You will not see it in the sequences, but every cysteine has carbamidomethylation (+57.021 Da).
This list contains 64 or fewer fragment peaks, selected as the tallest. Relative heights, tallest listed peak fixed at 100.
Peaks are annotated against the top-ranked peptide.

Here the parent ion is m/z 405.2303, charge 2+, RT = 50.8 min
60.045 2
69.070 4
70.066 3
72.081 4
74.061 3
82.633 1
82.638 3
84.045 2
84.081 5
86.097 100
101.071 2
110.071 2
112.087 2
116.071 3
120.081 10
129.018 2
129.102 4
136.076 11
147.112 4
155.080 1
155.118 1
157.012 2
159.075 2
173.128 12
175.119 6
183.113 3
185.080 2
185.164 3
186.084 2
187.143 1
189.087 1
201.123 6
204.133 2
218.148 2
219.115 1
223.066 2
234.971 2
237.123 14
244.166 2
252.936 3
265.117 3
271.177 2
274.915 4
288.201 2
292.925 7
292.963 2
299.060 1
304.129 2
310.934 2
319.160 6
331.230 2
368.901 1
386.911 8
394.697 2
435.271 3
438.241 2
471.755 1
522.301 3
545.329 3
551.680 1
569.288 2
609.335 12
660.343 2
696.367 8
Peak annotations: 175.119: y1 +R; 288.201: y2 +I; 435.271: y3 +F; 522.301: y4 +S; 609.335: y5 +S; 696.367: y6 +S; 201.123: b2 +IS; 271.177: y2-NH3; 183.113: b2-H2O; 173.128: a2; 60.045: imm(S); 86.097: imm(L/I); 112.087: imm(R-NH3); 120.081: imm(F)
Leading candidate: ISSSFIR
How sure: 99%
Mods: none
Formula: C36H60N10O11
Precursor error: +2.2 ppm
Explained intensity: 54%
Backbone bonds with an ion: 6 of 6
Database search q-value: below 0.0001
Organism: Bacillus atrophaeus
Observed mass: 808.446 Da

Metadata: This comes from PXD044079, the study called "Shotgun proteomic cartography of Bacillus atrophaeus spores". Organism(s): Bacillus atrophaeus ATCC 9372. Recorded for this sample: strain: ATCC 9372; material: spores; extract: SDS-PAGE single band, trypsin digest. The peptides come from proteins digested with trypsin. Spectra were acquired on Q Exactive HF.